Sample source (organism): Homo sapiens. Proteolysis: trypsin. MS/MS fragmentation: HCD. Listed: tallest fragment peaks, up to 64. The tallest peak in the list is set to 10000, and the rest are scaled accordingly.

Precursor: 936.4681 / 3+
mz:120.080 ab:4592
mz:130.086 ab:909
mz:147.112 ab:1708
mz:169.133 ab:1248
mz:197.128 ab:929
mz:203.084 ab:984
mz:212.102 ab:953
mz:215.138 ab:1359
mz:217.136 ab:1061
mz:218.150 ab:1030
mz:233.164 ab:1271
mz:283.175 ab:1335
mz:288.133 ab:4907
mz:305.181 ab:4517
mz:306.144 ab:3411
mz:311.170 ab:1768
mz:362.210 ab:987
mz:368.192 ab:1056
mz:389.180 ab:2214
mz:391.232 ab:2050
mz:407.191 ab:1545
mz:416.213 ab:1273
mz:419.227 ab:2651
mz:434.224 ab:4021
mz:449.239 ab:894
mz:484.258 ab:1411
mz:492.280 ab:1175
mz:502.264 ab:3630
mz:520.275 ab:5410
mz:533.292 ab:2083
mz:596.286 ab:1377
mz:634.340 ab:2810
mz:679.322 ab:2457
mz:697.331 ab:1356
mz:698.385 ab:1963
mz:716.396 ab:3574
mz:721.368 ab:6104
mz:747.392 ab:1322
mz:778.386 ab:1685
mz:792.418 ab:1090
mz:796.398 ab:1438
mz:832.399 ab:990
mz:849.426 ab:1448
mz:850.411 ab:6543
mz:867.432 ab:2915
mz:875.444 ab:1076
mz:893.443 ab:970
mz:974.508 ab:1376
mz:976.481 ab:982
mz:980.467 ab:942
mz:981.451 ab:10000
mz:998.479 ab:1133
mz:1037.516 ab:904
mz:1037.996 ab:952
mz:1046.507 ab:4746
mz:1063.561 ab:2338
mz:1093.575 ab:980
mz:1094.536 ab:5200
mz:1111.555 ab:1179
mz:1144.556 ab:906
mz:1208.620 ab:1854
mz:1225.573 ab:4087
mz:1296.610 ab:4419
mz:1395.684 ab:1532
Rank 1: ASFITPVPGGVGPMTVAMLMQ[+0.9840]STVESAK, probability 0.99
Mods: deamidation on Q21
Chemical formula: C123H203N29O39S3
Monoisotopic mass: 2806.3955 Da
Precursor mass error: -4.6 ppm
Intensity explained: 73%
Protein: C-1-tetrahydrofolate synthase, cytoplasmic (MTHFD1, P11586)
Position in protein: 265-292
Measured neutral mass: 2806.382 Da
Order not fixed by the main ion series: A1-F3, P6-V7, P8-T15
Matched peaks: 120.080 immonium F; 130.086 y1-NH3; 147.112 y1; 169.133 int. PV-CO; 197.128 int. PV; 203.084 int. AM; 212.102 int. PGG; 215.138 int. IT; 218.150 y2; 288.133 b3-H2O; 305.181 y3; 306.144 b3; 311.170 int. VPGG; 368.192 int. PGGVG; 391.232 a4; 416.213 y4-H2O; 419.227 b4; 434.224 y4; 449.239 int. SFIT; 492.280 a5; 502.264 b5-H2O; 520.275 b5; 533.292 y5; 634.340 y6; 698.385 b7-H2O; 716.396 b7; 721.368 y7; 832.399 y8-H2O; 850.411 y8; 981.451 y9; 1037.996 y21-NH3^2; 1046.507 y21^2; 1094.536 y10; 1144.556 y23^2; 1225.573 y11; 1296.610 y12; 1395.684 y13